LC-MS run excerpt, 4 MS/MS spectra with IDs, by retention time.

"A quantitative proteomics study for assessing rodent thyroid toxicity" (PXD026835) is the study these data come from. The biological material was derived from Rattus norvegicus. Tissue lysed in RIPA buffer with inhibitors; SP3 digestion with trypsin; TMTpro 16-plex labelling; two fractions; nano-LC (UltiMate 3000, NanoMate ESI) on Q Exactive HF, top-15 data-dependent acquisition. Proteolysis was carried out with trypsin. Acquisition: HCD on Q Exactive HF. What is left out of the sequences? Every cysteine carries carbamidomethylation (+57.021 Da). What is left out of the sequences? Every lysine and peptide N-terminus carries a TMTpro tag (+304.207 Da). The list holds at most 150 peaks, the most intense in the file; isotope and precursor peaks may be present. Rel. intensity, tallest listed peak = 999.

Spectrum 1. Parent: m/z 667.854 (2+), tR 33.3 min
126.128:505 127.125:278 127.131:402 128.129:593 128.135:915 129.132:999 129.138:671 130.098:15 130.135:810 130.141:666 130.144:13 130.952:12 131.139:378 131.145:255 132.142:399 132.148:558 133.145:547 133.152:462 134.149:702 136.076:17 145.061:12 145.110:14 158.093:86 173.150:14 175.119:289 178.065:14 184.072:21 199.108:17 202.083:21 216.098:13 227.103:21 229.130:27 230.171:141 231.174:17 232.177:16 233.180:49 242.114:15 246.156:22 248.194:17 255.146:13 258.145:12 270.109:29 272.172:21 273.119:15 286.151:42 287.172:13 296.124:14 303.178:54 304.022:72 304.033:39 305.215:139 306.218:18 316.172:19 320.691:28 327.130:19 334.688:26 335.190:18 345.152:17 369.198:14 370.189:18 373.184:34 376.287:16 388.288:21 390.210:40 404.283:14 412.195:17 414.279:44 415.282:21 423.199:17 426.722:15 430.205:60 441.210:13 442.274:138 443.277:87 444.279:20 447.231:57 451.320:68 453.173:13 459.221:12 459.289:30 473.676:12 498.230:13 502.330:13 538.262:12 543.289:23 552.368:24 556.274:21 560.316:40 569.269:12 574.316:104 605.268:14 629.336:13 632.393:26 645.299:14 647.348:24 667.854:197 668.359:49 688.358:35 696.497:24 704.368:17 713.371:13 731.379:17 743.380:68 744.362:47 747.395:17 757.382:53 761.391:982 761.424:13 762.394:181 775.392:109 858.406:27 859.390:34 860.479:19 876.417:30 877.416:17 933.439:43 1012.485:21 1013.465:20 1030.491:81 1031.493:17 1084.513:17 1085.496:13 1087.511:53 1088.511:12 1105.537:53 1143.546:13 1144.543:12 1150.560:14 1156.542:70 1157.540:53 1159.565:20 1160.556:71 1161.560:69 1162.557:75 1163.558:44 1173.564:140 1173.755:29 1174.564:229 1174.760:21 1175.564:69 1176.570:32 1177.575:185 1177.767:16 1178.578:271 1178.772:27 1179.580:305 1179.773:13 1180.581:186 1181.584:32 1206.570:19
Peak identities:
tag reporter: 126.128
tag reporter: 127.125
tag reporter: 127.131
tag reporter: 128.129
tag reporter: 128.135
tag reporter: 129.132
tag reporter: 129.138
tag reporter: 130.135
tag reporter: 130.141
tag reporter: 130.144
tag reporter: 131.139
tag reporter: 131.145
tag reporter: 132.142
tag reporter: 132.148
tag reporter: 133.145
tag reporter: 133.152
tag reporter: 134.149
internal-GS: 145.061
y1-NH3: 158.093
y1: 175.119
internal-GGS-H2O: 184.072
internal-GGS: 202.083
internal-SGA: 216.098
y2-NH3: 229.130
y2: 246.156
internal-GSL: 258.145
internal-GSGA: 273.119
y3-NH3: 286.151
y3: 303.178
whole tag: 305.215
whole tag 13C: 306.218
y4-NH3: 373.184
y4: 390.210
y5-NH3: 430.205
y5: 447.231
b2: 459.289
y6-NH3: 543.289
y6: 560.316
b3: 574.316
y7-H2O: 629.336
y7: 647.348
precursor^2: 667.854
precursor^2 13C: 668.359
b5: 688.358
y8: 704.368
y9-H2O: 743.380
y9-NH3: 744.362
a6: 747.395
b6-H2O: 757.382
y9: 761.391
y9 13C: 762.394
b6: 775.392
y10-H2O: 858.406
y10-NH3: 859.390
y10: 876.417
y10 13C: 877.416
y11: 933.439
Match: PGDGGSLGSGAR
Assignment confidence: 99%
Monoisotopic mass: 1333.6911 Da
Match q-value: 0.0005
Taxon: Rattus norvegicus
Order not shown by the fragments: none

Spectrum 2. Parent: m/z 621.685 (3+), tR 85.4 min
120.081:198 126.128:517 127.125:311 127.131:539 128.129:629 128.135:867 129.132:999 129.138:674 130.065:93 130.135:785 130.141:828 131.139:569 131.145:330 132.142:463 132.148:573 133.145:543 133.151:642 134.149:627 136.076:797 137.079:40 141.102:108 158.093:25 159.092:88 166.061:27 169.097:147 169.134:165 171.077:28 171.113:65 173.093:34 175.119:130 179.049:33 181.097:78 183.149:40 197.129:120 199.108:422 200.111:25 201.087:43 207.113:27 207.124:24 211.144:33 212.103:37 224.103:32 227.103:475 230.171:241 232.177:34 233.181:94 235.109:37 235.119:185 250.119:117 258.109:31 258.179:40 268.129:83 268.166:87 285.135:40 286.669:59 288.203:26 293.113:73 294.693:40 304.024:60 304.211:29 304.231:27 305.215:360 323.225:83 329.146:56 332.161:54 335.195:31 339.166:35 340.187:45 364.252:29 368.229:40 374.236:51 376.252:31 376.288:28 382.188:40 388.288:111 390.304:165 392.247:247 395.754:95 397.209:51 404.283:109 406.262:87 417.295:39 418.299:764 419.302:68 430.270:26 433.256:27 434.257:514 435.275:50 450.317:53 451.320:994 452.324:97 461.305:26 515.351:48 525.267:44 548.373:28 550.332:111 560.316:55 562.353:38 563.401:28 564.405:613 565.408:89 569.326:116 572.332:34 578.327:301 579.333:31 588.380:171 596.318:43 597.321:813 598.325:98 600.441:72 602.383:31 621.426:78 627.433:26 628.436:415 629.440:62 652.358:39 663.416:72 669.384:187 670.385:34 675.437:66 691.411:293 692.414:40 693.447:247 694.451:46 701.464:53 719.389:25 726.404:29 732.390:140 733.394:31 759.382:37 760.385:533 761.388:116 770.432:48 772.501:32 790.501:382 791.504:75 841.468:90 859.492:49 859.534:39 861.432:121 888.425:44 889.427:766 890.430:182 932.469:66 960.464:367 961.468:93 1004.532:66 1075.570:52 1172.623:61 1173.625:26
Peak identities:
immonium F: 120.081
tag reporter: 126.128
tag reporter: 127.125
tag reporter: 127.131
tag reporter: 128.129
tag reporter: 128.135
tag reporter: 129.132
tag reporter: 129.138
tag reporter: 130.135
tag reporter: 130.141
tag reporter: 131.139
tag reporter: 131.145
tag reporter: 132.142
tag reporter: 132.148
tag reporter: 133.145
tag reporter: 133.151
tag reporter: 134.149
immonium Y: 136.076
immonium Y 13C: 137.079
y1-NH3: 158.093
immonium W: 159.092
y1: 175.119
y4^2: 286.669
y2: 288.203
whole tag: 305.215
internal-PAY: 332.161
y5^2: 335.195
a1: 364.252
internal-PHF: 382.188
b1: 392.247
y3: 435.275
a2: 550.332
b2-H2O: 560.316
y4: 572.332
b2: 578.327
b2 13C: 579.333
y5-NH3: 652.358
a3: 663.416
y5: 669.384
y5 13C: 670.385
b3: 691.411
b3 13C: 692.414
y6: 770.432
y7: 841.468
b5: 859.492
y8: 1004.532
y9: 1075.570
y10: 1172.623
y10 13C: 1173.625
Match: SWLPAYATPHFIR
Assignment confidence: 90%
Monoisotopic mass: 1862.0164 Da
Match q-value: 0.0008
Taxon: Rattus norvegicus
Order not shown by the fragments: none
Probably co-isolated: EYYEALPELK, charge 3, m/z 621.68; its peaks: y1 451.320, y2 564.405, b2 597.321, y3 693.447, b3 760.385, y4 790.501, b4 889.427, b5 960.464

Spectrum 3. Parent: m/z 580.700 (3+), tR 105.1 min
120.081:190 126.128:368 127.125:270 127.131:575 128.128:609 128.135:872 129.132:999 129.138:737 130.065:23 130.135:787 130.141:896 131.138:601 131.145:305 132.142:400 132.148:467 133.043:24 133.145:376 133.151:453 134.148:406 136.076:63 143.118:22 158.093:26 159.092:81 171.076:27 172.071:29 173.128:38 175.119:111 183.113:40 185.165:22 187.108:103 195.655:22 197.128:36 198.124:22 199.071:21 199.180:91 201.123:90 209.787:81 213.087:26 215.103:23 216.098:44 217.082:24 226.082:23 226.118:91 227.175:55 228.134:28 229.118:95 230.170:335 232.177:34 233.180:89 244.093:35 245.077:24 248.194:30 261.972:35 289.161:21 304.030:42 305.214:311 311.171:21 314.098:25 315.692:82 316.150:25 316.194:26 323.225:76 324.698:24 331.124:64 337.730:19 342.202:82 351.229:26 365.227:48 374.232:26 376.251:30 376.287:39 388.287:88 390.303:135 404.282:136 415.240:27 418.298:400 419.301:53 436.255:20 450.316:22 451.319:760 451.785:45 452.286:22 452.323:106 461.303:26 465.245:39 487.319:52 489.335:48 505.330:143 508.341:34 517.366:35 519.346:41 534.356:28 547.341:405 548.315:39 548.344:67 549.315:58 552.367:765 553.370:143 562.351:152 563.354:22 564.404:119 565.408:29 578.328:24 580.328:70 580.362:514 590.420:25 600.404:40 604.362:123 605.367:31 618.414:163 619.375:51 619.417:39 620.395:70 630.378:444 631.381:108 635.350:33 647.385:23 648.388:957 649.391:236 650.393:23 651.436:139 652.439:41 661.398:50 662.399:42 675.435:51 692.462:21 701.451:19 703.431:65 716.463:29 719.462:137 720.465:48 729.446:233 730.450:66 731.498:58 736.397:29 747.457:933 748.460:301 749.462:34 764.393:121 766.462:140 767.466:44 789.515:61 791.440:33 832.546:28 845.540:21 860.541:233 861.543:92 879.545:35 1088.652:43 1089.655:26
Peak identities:
tag reporter: 126.128
tag reporter: 127.125
tag reporter: 127.131
tag reporter: 128.128
tag reporter: 128.135
tag reporter: 129.132
tag reporter: 129.138
tag reporter: 130.135
tag reporter: 130.141
tag reporter: 131.138
tag reporter: 131.145
tag reporter: 132.142
tag reporter: 132.148
tag reporter: 133.145
tag reporter: 133.151
tag reporter: 134.148
internal-TV-CO: 173.128
internal-TV-H2O: 183.113
internal-DV-CO: 187.108
internal-IL-CO: 199.180
internal-TV: 201.123
internal-DV: 215.103
internal-IL: 227.175
internal-LD: 229.118
whole tag: 305.214
internal-DVT: 316.150
internal-ILD: 342.202
a1: 390.303
b1: 418.298
b1 13C: 419.301
y1: 451.319
y1 13C: 452.323
a2: 519.346
y2-H2O: 534.356
b2: 547.341
b2 13C: 548.344
y2: 552.367
y2 13C: 553.370
precursor^3: 580.362
a3: 620.395
b3-H2O: 630.378
b3-H2O 13C: 631.381
b3: 648.388
b3 13C: 649.391
b3 13C2: 650.393
y3: 651.436
y3 13C: 652.439
y9^2: 661.398
a4: 719.462
a4 13C: 720.465
b4-H2O: 729.446
b4-H2O 13C: 730.450
b4: 747.457
b4 13C: 748.460
b4 13C2: 749.462
y4: 766.462
y4 13C: 767.466
a5: 832.546
b5: 860.541
b5 13C: 861.543
y5: 879.545
b7: 1088.652
b7 13C: 1089.655
Match: LETVILDVTK picked at isotope +1
Assignment confidence: 99%
Monoisotopic mass: 1738.0737 Da
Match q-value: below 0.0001
Order not shown by the fragments: none

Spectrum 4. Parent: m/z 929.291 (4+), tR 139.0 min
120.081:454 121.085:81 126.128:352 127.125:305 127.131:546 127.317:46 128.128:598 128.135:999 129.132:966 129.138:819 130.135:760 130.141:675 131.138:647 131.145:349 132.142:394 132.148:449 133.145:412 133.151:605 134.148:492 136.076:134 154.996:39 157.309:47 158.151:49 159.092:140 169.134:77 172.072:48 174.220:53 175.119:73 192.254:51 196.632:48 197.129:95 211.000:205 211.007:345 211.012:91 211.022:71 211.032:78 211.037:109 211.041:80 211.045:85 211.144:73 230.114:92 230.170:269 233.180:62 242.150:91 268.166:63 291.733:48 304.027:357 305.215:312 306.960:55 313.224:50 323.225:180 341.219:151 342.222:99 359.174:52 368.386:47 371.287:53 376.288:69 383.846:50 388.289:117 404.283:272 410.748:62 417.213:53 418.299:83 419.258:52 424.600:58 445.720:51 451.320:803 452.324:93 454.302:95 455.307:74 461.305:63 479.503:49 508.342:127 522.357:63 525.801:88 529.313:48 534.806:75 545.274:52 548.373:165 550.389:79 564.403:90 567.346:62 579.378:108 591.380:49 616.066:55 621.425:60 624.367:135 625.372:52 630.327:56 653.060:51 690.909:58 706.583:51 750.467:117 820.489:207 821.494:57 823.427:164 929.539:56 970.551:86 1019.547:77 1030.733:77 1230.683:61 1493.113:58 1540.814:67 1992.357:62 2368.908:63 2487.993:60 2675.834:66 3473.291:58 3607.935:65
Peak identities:
immonium F: 120.081
immonium F 13C: 121.085
tag reporter: 126.128
tag reporter: 127.125
tag reporter: 127.131
tag reporter: 128.128
tag reporter: 128.135
tag reporter: 129.132
tag reporter: 129.138
tag reporter: 130.135
tag reporter: 130.141
tag reporter: 131.138
tag reporter: 131.145
tag reporter: 132.142
tag reporter: 132.148
tag reporter: 133.145
tag reporter: 133.151
tag reporter: 134.148
immonium Y: 136.076
whole tag: 305.215
a1: 376.288
b1: 404.283
internal-YGPV: 417.213
y1: 451.320
y1 13C: 452.324
y2: 550.389
b2: 567.346
internal-GTK: 591.380
y3: 621.425
b3: 624.367
b3 13C: 625.372
y4: 750.467
b5: 820.489
b5 13C: 821.494
y6: 970.551
Match: VYGPVFTLYFGTKPTVILHGYEAVK picked at isotope +2
Assignment confidence: 90%
Monoisotopic mass: 3711.1262 Da
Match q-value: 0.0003
Order not shown by the fragments: P4-V5, F6-H19, G20-Y21